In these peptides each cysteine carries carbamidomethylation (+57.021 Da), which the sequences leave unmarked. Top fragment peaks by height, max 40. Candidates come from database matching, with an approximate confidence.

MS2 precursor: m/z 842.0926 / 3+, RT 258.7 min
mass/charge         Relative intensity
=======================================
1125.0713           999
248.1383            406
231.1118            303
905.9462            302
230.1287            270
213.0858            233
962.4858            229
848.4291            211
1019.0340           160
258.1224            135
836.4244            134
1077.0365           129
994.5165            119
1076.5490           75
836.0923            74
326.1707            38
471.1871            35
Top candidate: QFPDLLDYLRPGDLMVFNNTR (strong, 90%)
Monoisotopic mass: 2523.2580 Da
Intensity explained: 82%
Backbone bonds with an ion: 7 of 20
Residues the ladder does not order: Q1-P3, Y8-D13, L14-N19, T20-R21
Peak labels: int(PD) at 213.0858; a2 at 248.1383; b2-H2O at 258.1224; int(PDL) at 326.1707; b4-NH3 at 471.1871; parent-H2O 3+ at 836.0923; parent-NH3 3+ at 836.4244; y14 2+ at 848.4291; y15 2+ at 905.9462; y16 2+ at 962.4858; y8 at 994.5165; y17 2+ at 1019.0340; y18 2+ at 1076.5490; b19 2+ at 1125.0713

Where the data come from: Species sampled: Pseudomonas putida KT2440. Sample conditions: strain: PaW85 (KT2440 isogenic); material: whole cells; genotype: wild type; medium: M9 glucose + casamino acids; time: mid-log phase. Digestion was done with trypsin. Instrument = LTQ Orbitrap XL.